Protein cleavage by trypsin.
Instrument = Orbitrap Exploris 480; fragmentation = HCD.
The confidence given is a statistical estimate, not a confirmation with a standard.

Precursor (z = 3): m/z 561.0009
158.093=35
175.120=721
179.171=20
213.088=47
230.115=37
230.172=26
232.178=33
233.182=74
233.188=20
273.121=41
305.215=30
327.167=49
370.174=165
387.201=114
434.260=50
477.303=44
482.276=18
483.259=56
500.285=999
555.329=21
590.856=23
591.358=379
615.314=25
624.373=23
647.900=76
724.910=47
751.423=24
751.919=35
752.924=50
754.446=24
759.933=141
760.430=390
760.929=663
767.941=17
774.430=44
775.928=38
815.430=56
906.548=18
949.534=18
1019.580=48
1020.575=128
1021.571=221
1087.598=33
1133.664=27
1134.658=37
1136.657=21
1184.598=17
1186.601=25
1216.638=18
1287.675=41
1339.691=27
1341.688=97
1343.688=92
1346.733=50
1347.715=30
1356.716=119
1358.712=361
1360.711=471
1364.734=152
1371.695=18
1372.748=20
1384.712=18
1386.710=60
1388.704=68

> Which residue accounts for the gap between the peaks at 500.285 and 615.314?
Subtraction gives 115.029, which matches the residue mass of aspartate (D) (115.027).

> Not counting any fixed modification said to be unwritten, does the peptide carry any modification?
Yes, this peptide has a TMTpro tag on the N-terminus and a TMTpro tag on K2.

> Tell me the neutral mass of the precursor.
First m/z − 1.00728, then × 3: 1679.981 Da.

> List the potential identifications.
(+304.21)-EK(+304.21)SLDLPDR
Chance of being right: 99%
Competing matches: -

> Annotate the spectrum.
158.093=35 [y1-NH3]
175.120=721 [y1]
179.171=20 [?]
213.088=47 [int PD]
230.115=37 [?]
230.172=26 [?]
232.178=33 [?]
233.182=74 [?]
233.188=20 [?]
273.121=41 [y2-NH3]
305.215=30 [intact tag]
327.167=49 [?]
370.174=165 [y3-NH3]
387.201=114 [y3]
434.260=50 [b1]
477.303=44 [b3²⁺]
482.276=18 [y4-H2O]
483.259=56 [y4-NH3]
500.285=999 [y4]
555.329=21 [prec-NH3³⁺]
590.856=23 [?]
591.358=379 [b5²⁺]
615.314=25 [y5]
624.373=23 [y8²⁺]
647.900=76 [b6²⁺]
724.910=47 [?]
751.423=24 [?]
751.919=35 [?]
752.924=50 [?]
754.446=24 [?]
759.933=141 [?]
760.430=390 [?]
760.929=663 [?]
767.941=17 [?]
774.430=44 [?]
775.928=38 [?]
815.430=56 [y7]
906.548=18 [?]
949.534=18 [?]
1019.580=48 [?]
1020.575=128 [?]
1021.571=221 [?]
1087.598=33 [?]
1133.664=27 [?]
1134.658=37 [?]
1136.657=21 [?]
1184.598=17 [?]
1186.601=25 [?]
1216.638=18 [?]
1287.675=41 [?]
1339.691=27 [?]
1341.688=97 [?]
1343.688=92 [?]
1346.733=50 [?]
1347.715=30 [?]
1356.716=119 [?]
1358.712=361 [?]
1360.711=471 [?]
1364.734=152 [?]
1371.695=18 [?]
1372.748=20 [?]
1384.712=18 [?]
1386.710=60 [?]
1388.704=68 [?]

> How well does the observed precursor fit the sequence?
Expected m/z 560.9974; deviation +6.3 ppm.

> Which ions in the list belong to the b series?
b1, b3, b5 and b6.

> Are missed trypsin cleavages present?
The number of missed sites is 1: after K2.

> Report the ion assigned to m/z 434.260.
m/z 434.260 is identified as b1, representing the first residue (E), charge 1+.